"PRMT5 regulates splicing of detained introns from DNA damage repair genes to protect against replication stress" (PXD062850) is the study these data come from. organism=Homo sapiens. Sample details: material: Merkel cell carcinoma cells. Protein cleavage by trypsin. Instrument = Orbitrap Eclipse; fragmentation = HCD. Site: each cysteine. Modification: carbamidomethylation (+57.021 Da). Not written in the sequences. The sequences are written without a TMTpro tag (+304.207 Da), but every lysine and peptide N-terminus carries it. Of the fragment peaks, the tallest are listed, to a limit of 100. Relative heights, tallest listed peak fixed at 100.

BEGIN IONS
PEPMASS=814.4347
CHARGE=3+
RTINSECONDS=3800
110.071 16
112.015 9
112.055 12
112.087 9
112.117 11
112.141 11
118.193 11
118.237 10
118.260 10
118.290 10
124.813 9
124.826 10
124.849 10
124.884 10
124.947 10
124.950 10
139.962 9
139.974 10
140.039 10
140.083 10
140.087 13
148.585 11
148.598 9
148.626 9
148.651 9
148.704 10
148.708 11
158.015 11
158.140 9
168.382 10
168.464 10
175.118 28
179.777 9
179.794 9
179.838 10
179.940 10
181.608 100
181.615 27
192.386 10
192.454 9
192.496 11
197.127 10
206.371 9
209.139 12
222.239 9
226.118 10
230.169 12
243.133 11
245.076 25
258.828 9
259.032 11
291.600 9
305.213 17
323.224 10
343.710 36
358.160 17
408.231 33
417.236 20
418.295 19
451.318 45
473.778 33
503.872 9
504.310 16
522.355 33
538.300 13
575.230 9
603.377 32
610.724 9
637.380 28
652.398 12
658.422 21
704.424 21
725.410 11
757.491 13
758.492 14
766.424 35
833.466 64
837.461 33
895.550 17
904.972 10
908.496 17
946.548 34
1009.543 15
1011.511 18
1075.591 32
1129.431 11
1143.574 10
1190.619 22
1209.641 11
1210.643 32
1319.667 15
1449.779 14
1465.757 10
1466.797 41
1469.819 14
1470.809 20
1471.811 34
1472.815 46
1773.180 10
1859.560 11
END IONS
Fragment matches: 451.318: y1, 522.355: y2, 637.380: y3, 766.424: y4, 837.461: y5, 908.496: y6, 1009.543: y7, 504.310: b2, 603.377: b3, 704.424: b4, 833.466: b5, 946.548: b6, 1075.591: b7, 1190.619: b8, 1319.667: b9, 358.160: int LED, 305.213: intact tag
Peptide: AQVTELEDELTAAEDAK - 0.99
Mods: only the fixed ones
Formula: C92[13C]14H175N21[15N]4O39
Precursor mass error: -0.3 ppm
Intensity explained: 28%
Bond coverage: 15 of 16
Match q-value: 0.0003
Species: Homo sapiens
Measured neutral mass: 2440.282 Da